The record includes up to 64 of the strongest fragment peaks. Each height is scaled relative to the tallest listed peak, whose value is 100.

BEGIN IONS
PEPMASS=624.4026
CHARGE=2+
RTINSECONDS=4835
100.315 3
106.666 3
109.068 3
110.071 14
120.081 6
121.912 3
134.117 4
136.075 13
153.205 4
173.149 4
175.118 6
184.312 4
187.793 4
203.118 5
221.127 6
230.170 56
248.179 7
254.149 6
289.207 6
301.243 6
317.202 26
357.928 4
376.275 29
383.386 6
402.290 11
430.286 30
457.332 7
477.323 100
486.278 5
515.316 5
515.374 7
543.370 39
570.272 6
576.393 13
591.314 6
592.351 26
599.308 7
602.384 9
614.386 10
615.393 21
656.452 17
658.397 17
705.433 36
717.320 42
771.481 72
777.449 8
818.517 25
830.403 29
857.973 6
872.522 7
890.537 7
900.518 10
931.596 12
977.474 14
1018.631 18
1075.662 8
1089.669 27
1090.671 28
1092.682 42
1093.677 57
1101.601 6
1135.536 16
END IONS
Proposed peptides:
1. (+229.16)-SLILDTK(+229.16) (confidence 99%)
Molecular formula: C51[13C]8H104N10[15N]2O16
Bond coverage: 6 of 6
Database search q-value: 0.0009
Protein: Leukotriene A(4) hydrolase (LTA4H, A0ABI7XWI5)
Residues: 52-58
Protein's organism: Felis catus
Marked peaks:
- intact tag, 230.170
- a1, 289.207
- b1, 317.202
- y1, 376.275
- a2, 402.290
- b2, 430.286
- y2, 477.323
- a3, 515.374
- b3, 543.370
- y3, 592.351
- precursor-H2O²⁺, 615.393
- b4, 656.452
- y4, 705.433
- b5, 771.481
- y5, 818.517
- b6, 872.522
- y6, 931.596

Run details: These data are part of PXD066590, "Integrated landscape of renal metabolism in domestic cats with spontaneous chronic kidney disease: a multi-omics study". The sample analysed here came from Felis catus. Conditions of this sample: material: kidney medulla. Protein digestion was performed with trypsin. The data come from Orbitrap Fusion Lumos.